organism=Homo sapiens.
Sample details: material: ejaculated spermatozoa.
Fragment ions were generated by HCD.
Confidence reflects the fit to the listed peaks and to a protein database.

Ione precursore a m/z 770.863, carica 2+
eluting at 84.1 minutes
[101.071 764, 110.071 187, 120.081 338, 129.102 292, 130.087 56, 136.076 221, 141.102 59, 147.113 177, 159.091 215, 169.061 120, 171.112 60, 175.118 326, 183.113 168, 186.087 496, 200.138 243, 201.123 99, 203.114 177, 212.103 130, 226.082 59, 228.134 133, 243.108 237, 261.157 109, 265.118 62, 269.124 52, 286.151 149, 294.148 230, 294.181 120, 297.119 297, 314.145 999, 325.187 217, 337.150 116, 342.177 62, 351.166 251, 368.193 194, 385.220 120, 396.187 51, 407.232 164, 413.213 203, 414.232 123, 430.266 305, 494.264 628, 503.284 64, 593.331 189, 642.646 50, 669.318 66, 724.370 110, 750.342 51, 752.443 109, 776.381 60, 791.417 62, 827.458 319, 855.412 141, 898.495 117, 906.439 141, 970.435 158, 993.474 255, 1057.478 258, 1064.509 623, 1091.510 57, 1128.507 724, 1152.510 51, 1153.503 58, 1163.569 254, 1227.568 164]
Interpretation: ANQVASDMMVSLM(ox)K
Conf.: 99%
Modifications: oxidation on M13
Theoretical neutral mass: 1539.7095 Da
Species: Homo sapiens
Residues the ladder does not order: A1-N2
Peak assignments: {"imm. Q": 101.071, "y1-18": 129.102, "y1-17": 130.087, "y1": 147.113, "b2-17": 169.061, "int VA": 171.112, "int SL-18": 183.113, "b2": 186.087, "int QV-28": 200.138, "int SL": 201.123, "int QV": 228.134, "int NQ": 243.108, "a3": 286.151, "y2": 294.148, "b3-17": 297.119, "b3": 314.145, "int NQV": 342.177, "a4": 385.220, "b4-17": 396.187, "y3": 407.232, "b4": 413.213, "y4-64": 430.266, "y4": 494.264, "y5": 593.331, "y12-18^2": 669.318, "y6": 724.370, "y7-64": 791.417, "y7": 855.412, "y8-64": 906.439, "y8": 970.435, "y9-64": 993.474, "y9": 1057.478, "y10-64": 1064.509, "y10": 1128.507, "y11-64": 1163.569, "y11": 1227.568}